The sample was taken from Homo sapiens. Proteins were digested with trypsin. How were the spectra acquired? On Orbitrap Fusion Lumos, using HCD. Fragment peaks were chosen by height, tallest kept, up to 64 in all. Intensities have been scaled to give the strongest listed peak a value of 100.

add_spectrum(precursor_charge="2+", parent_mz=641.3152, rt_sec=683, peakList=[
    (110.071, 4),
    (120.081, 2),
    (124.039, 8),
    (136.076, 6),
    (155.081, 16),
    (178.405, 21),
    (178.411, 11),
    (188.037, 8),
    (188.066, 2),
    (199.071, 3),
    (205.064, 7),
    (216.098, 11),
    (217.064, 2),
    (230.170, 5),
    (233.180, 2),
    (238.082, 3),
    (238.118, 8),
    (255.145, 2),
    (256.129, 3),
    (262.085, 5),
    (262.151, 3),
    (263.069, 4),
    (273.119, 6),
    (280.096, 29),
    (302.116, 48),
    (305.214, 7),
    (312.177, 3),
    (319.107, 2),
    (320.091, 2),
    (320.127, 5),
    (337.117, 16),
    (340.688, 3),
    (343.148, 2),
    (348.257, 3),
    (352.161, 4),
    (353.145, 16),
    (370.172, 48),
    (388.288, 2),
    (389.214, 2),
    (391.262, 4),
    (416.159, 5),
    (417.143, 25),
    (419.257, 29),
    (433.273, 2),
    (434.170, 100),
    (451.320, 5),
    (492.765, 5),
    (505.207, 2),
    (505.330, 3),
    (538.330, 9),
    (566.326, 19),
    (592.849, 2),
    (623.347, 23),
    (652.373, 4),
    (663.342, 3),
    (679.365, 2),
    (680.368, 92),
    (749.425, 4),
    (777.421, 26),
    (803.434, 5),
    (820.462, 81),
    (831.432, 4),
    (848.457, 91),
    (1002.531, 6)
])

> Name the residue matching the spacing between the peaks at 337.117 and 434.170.
Between the peaks lies a gap of 97.053, matching proline (P), for which the residue mass is 97.053.

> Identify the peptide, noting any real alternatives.
* (+304.21)-NFGGPAPGM(+15.99)N (prob. 99%)

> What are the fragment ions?
434.17 (y4) | 680.37 (b4) | 848.46 (b6) | 820.46 (a6) | 302.12 (int. PGM(+15.99)) | 370.17 (y4-CH4SO) | 280.10 (y2) | 419.26 (b1) | 777.42 (b5) | 417.14 (y4-NH3) | 623.35 (b3) | 566.33 (b2) | 337.12 (y3) | 155.08 (int. GP) | 216.10 (y2-CH4SO) | 538.33 (a2) | 205.06 (int. GM(+15.99)) | 305.21 (intact tag) | 1002.53 (b8) | 273.12 (y3-CH4SO) | 416.16 (y4-H2O) | 262.09 (y2-H2O) | 652.37 (a4) | 749.43 (a5) | 391.26 (a1) | 263.07 (y2-NH3) | 831.43 (b6-NH3) | 663.34 (b4-NH3) | 320.09 (y3-NH3) | 319.11 (y3-H2O) | 505.21 (y5) | 120.08 (imm F)

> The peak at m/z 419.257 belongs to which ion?
The peak at m/z 419.257 is b1: the first residue (N), charge 1+.

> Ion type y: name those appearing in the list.
y2, y3, y4 and y5.

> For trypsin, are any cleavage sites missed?
There are none.